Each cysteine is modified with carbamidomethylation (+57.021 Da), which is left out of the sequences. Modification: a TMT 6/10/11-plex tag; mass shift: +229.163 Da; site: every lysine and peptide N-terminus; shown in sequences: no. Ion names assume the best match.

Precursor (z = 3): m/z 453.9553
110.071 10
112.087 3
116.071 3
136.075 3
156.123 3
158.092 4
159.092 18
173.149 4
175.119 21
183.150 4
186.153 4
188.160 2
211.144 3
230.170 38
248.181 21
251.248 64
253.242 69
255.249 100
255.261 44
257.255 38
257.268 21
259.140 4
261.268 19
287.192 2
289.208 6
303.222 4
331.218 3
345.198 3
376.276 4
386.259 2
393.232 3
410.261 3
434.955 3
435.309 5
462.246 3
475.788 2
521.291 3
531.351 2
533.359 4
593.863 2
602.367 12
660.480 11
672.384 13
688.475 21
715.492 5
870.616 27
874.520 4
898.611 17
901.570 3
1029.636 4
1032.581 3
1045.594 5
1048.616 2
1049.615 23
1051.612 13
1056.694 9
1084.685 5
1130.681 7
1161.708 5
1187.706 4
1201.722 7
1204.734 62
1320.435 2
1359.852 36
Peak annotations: y1 +R 175.119, y3 +WT 462.246, y5 +PL 672.384, y6 +K 1029.636, b1 +T 331.218, b2 +K 688.475, b4 +PL 898.611, b5 +W 1084.685, y1-NH3 158.092, y2-NH3 259.140, a1 303.222, a2 660.480, a4 870.616, a5 1056.694, precursor 1359.852, imm(R-NH3) 112.087, imm(W) 159.092, cleaved tag 230.170
Putative IDs:
1. TKPLWTR: possible
2. TKPIWTR: possible
Mass alone cannot separate the I and L versions.
Measured neutral mass: 1358.844 Da

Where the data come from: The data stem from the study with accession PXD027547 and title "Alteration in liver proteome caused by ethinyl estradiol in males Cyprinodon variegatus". The specimen is from Cyprinodon variegatus. Conditions of this sample: run type: fraction series; material: liver; sex: male; TMT mix: 5 ethinyl estradiol 100 ng/L pools and 5 solvent control (DMSO) pools; time: 7 days exposure. The protease here was trypsin. These spectra were measured on LTQ Orbitrap Elite.